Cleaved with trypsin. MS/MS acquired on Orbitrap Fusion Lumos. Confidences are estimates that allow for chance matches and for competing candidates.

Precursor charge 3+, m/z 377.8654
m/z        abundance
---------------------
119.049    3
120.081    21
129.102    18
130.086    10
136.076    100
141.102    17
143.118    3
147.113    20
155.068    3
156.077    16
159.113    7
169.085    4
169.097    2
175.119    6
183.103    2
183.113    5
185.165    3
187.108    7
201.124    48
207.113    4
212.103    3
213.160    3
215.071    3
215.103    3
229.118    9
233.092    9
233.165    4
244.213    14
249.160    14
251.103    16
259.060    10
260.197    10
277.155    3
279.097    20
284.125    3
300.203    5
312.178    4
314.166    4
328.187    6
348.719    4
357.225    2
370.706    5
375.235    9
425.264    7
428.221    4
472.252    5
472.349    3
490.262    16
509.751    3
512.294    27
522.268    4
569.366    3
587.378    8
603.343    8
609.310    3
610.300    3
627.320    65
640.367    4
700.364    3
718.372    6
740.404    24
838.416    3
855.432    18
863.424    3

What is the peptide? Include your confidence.
1. IYDIDSLRH (prob. 0.99)

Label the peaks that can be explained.
136.08 = imm. Y, 627.32 = y5+, 201.12 = SL internal, 512.29 = y4+, 740.40 = y6+, 279.10 = YD internal, 855.43 = y7+, 251.10 = YD-CO internal, 156.08 = y1+, 249.16 = a2+, 229.12 = DI internal, 425.26 = y3+, 370.71 = y6++, 472.25 = DSLR internal, 183.11 = SL-H2O internal, 312.18 = y2+, 428.22 = y7++, 314.17 = y5++, 509.75 = y8++, 609.31 = y5-H2O+, 610.30 = y5-NH3+, 277.16 = b2+, 357.23 = SLR internal

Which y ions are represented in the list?
y1, y2, y3, y4, y5, y6, y7 and y8.

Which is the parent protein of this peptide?
dolichyl-diphosphooligosaccharide--protein glycotransferase (EHI_118880, C4LYN6), residues 702 to 710.

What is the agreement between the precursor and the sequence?
The calculated m/z comes out at 377.8646, for an error of +2.1 ppm.

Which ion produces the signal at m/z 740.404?
That's y6+ at m/z 740.404, in other words the last 6 residues (IDSLRH), charge 1+.